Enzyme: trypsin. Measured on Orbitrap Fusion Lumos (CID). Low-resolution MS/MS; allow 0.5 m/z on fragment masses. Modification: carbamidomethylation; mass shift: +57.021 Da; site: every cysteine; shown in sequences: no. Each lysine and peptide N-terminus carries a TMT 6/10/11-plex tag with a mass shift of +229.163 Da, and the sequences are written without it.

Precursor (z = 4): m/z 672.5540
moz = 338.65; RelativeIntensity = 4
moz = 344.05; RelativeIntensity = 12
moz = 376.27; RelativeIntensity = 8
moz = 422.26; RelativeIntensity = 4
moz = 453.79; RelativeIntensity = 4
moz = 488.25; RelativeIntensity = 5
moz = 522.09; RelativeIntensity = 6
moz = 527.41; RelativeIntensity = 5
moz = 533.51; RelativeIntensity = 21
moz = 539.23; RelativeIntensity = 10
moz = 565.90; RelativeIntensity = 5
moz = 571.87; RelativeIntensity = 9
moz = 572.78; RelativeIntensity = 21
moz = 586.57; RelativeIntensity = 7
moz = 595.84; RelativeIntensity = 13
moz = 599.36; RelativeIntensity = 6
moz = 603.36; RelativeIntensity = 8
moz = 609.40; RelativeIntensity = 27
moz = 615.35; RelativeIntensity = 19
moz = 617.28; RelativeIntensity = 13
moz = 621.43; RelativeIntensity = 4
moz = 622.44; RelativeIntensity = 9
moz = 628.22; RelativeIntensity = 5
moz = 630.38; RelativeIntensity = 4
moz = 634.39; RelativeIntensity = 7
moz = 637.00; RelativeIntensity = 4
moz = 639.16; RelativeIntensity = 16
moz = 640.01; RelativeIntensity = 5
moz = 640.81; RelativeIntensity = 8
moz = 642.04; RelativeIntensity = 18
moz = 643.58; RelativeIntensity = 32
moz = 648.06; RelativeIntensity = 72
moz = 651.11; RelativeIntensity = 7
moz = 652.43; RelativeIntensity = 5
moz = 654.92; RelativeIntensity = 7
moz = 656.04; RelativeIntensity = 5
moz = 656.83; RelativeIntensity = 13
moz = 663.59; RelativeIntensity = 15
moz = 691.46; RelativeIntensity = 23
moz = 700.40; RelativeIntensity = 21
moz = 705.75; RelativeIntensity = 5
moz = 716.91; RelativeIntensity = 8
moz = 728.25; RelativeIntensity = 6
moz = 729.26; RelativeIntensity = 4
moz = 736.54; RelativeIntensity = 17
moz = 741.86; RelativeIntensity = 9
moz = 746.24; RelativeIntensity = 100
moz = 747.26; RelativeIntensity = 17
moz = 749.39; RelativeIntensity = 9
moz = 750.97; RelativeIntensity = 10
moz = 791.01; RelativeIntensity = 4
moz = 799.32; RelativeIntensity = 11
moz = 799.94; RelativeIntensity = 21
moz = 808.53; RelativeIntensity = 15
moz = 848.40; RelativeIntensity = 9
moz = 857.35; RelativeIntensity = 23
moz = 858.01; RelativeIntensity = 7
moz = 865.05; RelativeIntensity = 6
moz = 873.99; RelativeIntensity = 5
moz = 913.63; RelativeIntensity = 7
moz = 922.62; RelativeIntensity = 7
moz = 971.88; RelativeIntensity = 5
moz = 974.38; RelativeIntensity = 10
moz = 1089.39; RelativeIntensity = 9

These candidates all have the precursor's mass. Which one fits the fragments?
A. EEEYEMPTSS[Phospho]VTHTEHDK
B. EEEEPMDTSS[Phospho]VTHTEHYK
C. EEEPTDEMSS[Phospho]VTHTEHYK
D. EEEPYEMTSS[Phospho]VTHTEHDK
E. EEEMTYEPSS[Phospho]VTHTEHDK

B fits best. Matched b and y fragment ions: 7 for A, 24 for B, 14 for C, 6 for D and 6 for E.

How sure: high, 85%
Next best: EEEEPMDTS[Phospho]SVTHTEHYK, very low, 5%
Peak labels (top candidate):
| m/z | ion |
|---|---|
| 746.24 | b4 |
| 648.06 | prec-H3PO4++++ |
| 857.35 | y12++ |
| 572.78 | y7++ |
| 799.94 | y11++ |
| 700.40 | y10-H3PO4++ |
| 747.26 | b4 isotope |
| 639.16 | b9++ |
| 808.53 | y12-H3PO4++ |
| 656.83 | y9-H3PO4++ |
| 617.28 | b3 |
| 539.23 | y2 |
| 750.97 | y11-H3PO4++ |
| 974.38 | b6 |
| 622.44 | y8++ |
| 1089.39 | b7 |
| 749.39 | y10++ |
| 376.27 | y1 |
| 705.75 | y9++ |
| 873.99 | y13-H3PO4++ |
| 488.25 | b2 |
| 453.79 | y5++ |
| 338.65 | y3++ |